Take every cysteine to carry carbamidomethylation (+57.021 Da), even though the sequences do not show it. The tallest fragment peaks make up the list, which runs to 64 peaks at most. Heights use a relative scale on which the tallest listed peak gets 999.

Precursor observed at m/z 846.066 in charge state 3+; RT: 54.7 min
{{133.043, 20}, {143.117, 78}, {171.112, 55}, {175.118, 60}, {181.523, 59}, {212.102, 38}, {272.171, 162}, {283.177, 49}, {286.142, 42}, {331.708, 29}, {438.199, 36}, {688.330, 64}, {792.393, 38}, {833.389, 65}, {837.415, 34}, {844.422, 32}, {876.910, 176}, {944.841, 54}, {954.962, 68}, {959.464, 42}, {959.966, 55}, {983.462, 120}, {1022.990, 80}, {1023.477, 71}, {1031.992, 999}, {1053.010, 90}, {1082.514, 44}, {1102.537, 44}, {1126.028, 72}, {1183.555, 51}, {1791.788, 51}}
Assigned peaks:
  143.117 a2
  171.112 b2
  175.118 y1
  212.102 int PGG
  272.171 y2
  286.142 b3
  833.389 y15²⁺
  844.422 y7
  876.910 y16²⁺
  954.962 y18²⁺
  983.462 y19²⁺
  1022.990 y20-H2O²⁺
  1023.477 y20-NH3²⁺
  1031.992 y20²⁺
  1082.514 y21²⁺
  1126.028 y22²⁺
  1183.555 y23²⁺
Best match: GLDSTPGGVSSFSTGNVEGTREEPR (90%)
PTMs: none; Molecular formula: C104H166N32O42; Monoisotopic mass: 2535.1837 Da; Organism: Toxoplasma gondii; Measured neutral mass: 2535.176 Da; Order taken from the database: G1-L2, G8-V9, S11-E18, G19-E23

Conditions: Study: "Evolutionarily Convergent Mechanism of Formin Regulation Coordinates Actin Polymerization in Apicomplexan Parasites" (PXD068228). The biological material was derived from Toxoplasma gondii ME49. Sample conditions: strain: ME49; extract: in-gel tryptic digest. The enzyme used for digestion was trypsin. Measured on Orbitrap Eclipse.